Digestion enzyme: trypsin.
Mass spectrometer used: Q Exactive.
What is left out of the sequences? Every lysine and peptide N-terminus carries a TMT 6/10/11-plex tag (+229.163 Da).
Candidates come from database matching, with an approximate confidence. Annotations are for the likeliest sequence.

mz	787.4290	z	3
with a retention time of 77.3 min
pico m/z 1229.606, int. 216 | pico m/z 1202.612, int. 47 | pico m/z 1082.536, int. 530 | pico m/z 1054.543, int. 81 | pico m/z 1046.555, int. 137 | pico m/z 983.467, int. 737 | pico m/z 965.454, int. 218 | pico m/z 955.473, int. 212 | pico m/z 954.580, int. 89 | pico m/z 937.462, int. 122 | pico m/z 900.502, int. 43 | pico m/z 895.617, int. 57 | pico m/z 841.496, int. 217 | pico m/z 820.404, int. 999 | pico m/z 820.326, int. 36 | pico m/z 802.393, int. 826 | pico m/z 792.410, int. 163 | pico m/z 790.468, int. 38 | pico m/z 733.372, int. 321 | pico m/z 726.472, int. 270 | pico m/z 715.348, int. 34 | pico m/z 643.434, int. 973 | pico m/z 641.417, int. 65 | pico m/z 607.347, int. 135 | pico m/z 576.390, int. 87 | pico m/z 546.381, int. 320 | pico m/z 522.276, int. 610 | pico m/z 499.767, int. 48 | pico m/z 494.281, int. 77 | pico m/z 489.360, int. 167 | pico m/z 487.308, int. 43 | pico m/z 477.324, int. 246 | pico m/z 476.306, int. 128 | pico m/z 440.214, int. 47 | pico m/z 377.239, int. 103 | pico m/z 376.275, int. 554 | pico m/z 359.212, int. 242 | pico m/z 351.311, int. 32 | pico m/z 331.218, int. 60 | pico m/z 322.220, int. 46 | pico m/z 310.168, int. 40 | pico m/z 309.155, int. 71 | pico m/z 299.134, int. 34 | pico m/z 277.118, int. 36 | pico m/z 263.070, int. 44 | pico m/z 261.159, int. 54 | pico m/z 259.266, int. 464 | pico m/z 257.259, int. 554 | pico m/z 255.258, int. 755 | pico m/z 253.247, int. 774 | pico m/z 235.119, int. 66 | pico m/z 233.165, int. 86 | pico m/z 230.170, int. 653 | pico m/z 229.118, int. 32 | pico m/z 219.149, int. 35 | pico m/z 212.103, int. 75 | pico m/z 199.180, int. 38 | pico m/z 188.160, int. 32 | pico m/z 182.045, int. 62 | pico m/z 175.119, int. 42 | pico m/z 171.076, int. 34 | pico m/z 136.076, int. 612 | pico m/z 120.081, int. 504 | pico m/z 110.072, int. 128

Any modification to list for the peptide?
Yes, it is modified: oxidation on M12.

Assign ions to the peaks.
376.28 (y1) | 489.36 (y2) | 546.38 (y3) | 643.43 (y4) | 322.22 (y4++) | 790.47 (y5) | 359.21 (b1) | 522.28 (b2) | 733.37 (b4) | 820.40 (b5) | 983.47 (b6) | 1082.54 (b7) | 1229.61 (b8) | 726.47 (y5-CH4SO) | 841.50 (y6-CH4SO) | 954.58 (y7-CH4SO) | 802.39 (b5-H2O) | 965.45 (b6-H2O) | 331.22 (a1) | 494.28 (a2) | 792.41 (a5) | 955.47 (a6) | 1054.54 (a7) | 212.10 (int PN) | 229.12 (int ID) | 233.17 (int FL-CO) | 261.16 (int FL) | 263.07 (int DM[+15.9949]) | 299.13 (int PNS) | 120.08 (immonium F) | 136.08 (immonium Y) | 230.17 (tag ion)

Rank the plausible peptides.
1. EYPNSYVFLIDM[+15.9949]PGLK 99%

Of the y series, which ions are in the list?
y1, y2, y3, y4 and y5.

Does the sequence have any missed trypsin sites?
Missed sites: 0.

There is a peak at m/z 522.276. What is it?
At m/z 522.276: b2, corresponding to the first 2 residues (EY), charge 1+.

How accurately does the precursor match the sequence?
Calculation gives m/z 787.4253, hence an error of +4.7 ppm.